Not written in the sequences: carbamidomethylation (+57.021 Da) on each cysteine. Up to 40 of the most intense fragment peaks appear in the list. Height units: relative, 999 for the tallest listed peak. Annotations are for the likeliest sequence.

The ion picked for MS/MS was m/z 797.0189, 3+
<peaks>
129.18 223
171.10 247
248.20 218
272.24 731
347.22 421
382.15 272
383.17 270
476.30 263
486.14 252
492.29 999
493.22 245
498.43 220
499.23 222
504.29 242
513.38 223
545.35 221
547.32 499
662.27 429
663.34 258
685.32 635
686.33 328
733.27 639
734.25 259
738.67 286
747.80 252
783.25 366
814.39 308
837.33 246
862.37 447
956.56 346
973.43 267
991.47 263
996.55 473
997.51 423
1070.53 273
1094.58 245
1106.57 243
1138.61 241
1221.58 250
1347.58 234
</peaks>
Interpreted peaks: 248.20 = y2 +TK | 492.29 = y4 +PF | 837.33 = y7 +TED | 1138.61 = y10 +GDE | 996.55 = y18++ | 513.38 = b4 | 814.39 = b7 +EGD | 956.56 = b9 +AA | 1070.53 = b10 +N | 1221.58 = y11-H3PO4 | 129.18 = a1 or y1-H2O | 493.22 = y4 13C
Top hit: RKLDEGDAANT[Phospho]GDETEDPFTK
Match confidence: firm, 98%
Other possibilities: none close
Mods: phosphorylation on T11
Elemental formula: C95H150N27O43P
Monoisotopic mass: 2388.0118 Da
Mass error: +9.6 ppm
Bonds covered: 9 of 20
Protein: Ubiquitin-conjugating enzyme E2 6 (UBC6, P33296)
Organism: Saccharomyces cerevisiae
Order not fixed by the main ion series: R1-L3, E5-D7, G12-E14, T15-D17, P18-F19, T20-K21

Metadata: The sample is from Saccharomyces cerevisiae. Protease: trypsin. The instrument was Orbitrap Fusion Lumos. Fragments were measured at unit resolution, so match them within 0.5 m/z.